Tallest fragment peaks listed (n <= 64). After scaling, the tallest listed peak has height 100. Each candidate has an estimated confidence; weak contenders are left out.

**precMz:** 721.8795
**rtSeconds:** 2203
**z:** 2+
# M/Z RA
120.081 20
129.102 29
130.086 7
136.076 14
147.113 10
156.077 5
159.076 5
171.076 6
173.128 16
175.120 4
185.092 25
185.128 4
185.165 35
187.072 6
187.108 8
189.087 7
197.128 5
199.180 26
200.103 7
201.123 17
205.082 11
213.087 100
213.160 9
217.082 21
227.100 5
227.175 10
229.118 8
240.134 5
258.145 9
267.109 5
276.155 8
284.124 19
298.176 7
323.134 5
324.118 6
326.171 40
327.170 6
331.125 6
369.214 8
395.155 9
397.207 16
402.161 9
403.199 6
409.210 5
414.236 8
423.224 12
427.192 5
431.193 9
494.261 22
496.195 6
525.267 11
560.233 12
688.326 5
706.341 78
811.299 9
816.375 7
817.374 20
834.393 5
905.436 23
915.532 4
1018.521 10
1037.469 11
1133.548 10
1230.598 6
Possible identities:
1. IVPDIAQPDAFEK (99%)
Modified residues: none
Elemental formula: C66H103N15O21
Monoisotopic mass: 1441.7453 Da
Error: -0.6 ppm
Intensity explained: 49%
Bond coverage: 10 of 12
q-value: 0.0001
Protein match: NAD(P)-binding protein (AA0117_g1769, A0A177D8X0)
Location: 58-70
Marked peaks: 706.34 (y6) | 326.17 (int PDI) | 185.17 (a2) | 129.10 (y1-H2O) | 905.44 (y8) | 494.26 (y4) | 120.08 (immonium F) | 817.37 (y7-NH3) | 284.12 (int PDA) | 397.21 (int PDIA) | 560.23 (int PDAFE) | 423.22 (y3) | 525.27 (int PDIAQ) | 147.11 (y1) | 1018.52 (y9) | 1133.55 (y10) | 213.16 (b2) | 431.19 (int PDAF) | 258.15 (y2-H2O) | 276.16 (y2) | 130.09 (y1-NH3) | 1230.60 (y11) | 688.33 (y6-H2O) | 834.39 (y7)

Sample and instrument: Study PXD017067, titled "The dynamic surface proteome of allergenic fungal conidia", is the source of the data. Conditions of this sample: organism: Alternaria alternata; material: resting conidia. The proteins were cleaved with trypsin. Acquisition instrument: Q Exactive.